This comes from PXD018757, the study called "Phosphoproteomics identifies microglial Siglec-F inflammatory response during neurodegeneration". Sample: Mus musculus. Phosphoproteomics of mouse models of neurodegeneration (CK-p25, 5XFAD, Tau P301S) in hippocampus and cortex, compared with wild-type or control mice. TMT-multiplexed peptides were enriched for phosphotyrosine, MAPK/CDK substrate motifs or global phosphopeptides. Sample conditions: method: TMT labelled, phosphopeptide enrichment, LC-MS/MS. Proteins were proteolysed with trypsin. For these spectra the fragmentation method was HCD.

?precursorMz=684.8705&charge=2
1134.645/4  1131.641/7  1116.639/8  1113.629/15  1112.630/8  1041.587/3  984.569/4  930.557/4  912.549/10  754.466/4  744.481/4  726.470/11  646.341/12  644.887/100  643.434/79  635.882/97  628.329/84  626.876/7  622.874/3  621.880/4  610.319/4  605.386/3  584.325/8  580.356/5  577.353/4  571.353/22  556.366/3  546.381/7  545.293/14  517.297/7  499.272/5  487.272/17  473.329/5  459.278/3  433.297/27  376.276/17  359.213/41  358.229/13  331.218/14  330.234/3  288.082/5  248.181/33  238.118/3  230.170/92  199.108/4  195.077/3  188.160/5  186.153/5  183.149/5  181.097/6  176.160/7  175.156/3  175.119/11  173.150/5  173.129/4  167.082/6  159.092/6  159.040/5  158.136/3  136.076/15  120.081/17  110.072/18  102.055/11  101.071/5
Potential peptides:
1. (tmt)-EWT(ph)PLGK(tmt) | 99%
Mods: a TMT 6/10/11-plex tag on the N-terminus, phosphorylation on T3 and a TMT 6/10/11-plex tag on K7
Calculated monoisotopic mass: 1367.7256 Da
Precursor mass error: +0.6 ppm
Explained intensity: 54%
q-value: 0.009
Source protein: AP-3 complex subunit beta-1 (Ap3b1, Q9Z1T1)
Residues: 660-666
Species: Mus musculus
Order not fixed by the main ion series: none
Explained peaks:
102.055	imm(E)
159.092	imm(W)
230.170	whole tag
331.218	a1
359.213	b1
376.276	y1
433.297	y2
517.297	a2
545.293	b2
546.381	y3
628.329	b3-98
635.882	p-98(2+)
643.434	y4
726.470	y5-98
912.549	y6-98